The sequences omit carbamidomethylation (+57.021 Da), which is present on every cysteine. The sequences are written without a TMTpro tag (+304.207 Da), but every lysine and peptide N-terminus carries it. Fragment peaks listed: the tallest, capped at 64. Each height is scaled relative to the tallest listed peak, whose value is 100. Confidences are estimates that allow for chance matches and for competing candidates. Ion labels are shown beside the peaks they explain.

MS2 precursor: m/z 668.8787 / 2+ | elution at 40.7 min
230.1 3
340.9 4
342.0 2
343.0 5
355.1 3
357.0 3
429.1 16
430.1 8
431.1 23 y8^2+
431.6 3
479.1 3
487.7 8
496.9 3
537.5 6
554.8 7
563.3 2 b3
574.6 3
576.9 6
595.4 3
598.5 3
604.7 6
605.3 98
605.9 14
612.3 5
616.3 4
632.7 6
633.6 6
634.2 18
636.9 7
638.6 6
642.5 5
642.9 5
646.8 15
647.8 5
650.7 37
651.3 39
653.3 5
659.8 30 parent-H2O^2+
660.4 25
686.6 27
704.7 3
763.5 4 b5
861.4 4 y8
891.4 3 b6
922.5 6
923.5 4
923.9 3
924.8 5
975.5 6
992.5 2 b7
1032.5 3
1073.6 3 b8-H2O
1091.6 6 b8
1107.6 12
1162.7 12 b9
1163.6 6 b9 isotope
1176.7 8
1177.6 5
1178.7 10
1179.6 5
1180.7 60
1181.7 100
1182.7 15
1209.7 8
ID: GNSVTQTVAR (confidence 90%)
PTMs: only the fixed ones; Molecular formula: C49[13C]7H98N16[15N]2O19; Error: -0.2 ppm; Backbone bonds with an ion: 7 of 9; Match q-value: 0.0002; From protein: Peptidase S8 and S53, subtilisin, kexin, sedolisin (KY5_6385, A0A291QIX2); Position in protein: 1238-1247; Protein's organism: Streptomyces formicae; Precursor neutral mass: 1335.743 Da

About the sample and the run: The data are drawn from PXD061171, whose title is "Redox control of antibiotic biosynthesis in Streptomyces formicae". Sample: Streptomyces formicae. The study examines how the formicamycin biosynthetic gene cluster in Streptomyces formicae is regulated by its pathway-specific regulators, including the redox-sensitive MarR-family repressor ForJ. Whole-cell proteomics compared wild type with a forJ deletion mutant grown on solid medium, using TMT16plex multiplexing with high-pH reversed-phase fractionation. Recorded for this sample: material: whole-cell biomass; medium: SFM agar; time: 5 days growth. Digestion was done with trypsin. Spectra were acquired by CID fragmentation; the instrument was Orbitrap Eclipse. Low-resolution MS/MS; allow 0.5 m/z on fragment masses.